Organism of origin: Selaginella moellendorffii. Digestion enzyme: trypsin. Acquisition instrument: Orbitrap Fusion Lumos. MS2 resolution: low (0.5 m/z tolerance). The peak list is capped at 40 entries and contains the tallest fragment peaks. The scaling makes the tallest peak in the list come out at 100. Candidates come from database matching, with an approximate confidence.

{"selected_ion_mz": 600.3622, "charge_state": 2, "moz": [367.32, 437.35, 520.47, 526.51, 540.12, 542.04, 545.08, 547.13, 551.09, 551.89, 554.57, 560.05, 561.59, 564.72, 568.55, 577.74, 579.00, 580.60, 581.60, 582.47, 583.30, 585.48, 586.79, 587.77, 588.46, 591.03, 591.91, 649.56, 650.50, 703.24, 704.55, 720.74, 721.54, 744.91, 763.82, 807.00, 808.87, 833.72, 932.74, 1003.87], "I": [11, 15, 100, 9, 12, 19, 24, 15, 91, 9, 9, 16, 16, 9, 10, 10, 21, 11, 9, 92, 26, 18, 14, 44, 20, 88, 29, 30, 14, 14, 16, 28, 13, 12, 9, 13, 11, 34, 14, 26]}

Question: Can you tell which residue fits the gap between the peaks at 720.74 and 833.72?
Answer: The interval measures 112.98 and matches leucine or isoleucine (L/I), residue mass 113.08.

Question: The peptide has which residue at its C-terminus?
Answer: Arginine [R].

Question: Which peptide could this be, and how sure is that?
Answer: VPAVLAVLFDR
Match probability: 99%

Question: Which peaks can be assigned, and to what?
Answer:
367.32 b4
437.35 y3
551.09 y10 2+
591.03 prec-H2O 2+
649.56 y5
720.74 y6
721.54 y6 M+1
763.82 b8
833.72 y7
932.74 y8
1003.87 y9

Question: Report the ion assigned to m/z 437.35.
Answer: At m/z 437.35: y3, corresponding to the last 3 residues (FDR), charge 1+.

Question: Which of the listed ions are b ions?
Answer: b4 and b8.

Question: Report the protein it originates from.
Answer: Trafficking protein particle complex subunit 11 domain-containing protein (SELMODRAFT_422794, D8SJK3), residues 84 to 94.

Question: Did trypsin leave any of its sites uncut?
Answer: Missed sites: 0.